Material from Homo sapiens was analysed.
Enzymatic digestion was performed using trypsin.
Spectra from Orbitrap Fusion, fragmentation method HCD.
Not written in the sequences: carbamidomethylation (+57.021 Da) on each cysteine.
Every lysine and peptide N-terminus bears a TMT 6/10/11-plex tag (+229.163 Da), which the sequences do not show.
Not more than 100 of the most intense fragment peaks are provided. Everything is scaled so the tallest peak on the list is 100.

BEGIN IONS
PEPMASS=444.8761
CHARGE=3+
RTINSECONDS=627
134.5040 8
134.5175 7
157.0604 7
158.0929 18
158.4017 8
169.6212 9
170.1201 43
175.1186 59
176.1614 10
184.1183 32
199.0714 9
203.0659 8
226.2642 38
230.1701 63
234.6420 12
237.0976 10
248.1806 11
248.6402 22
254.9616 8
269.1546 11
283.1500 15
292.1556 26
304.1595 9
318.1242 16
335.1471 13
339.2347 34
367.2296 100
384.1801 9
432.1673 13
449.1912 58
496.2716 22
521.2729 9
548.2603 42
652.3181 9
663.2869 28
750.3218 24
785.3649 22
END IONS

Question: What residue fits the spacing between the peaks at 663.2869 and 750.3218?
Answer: They sit 87.0349 apart, and that matches serine (S) (residue mass 87.0320).

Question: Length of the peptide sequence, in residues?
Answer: Peptide length = 9 residues.

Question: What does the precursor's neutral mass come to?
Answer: (m/z − 1.00728) × 3 = 1331.606 Da.

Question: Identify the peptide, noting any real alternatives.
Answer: HESSDVNCR
Estimated confidence: 99%

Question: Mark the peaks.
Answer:
* 367.23 = b1
* 230.17 = cleaved tag
* 175.12 = y1
* 449.19 = y3
* 548.26 = y4
* 339.23 = a1
* 184.12 = b1^2
* 663.29 = y5
* 292.16 = b3^2
* 750.32 = y6
* 785.36 = b5
* 496.27 = b2
* 248.64 = b2^2
* 158.09 = y1-17
* 318.12 = y2-17
* 283.15 = b3-18^2
* 432.17 = y3-17
* 335.15 = y2
* 384.18 = b5-18^2
* 652.32 = b4-18
* 203.07 = int SD

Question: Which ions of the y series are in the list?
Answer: y1, y2, y3, y4, y5 and y6.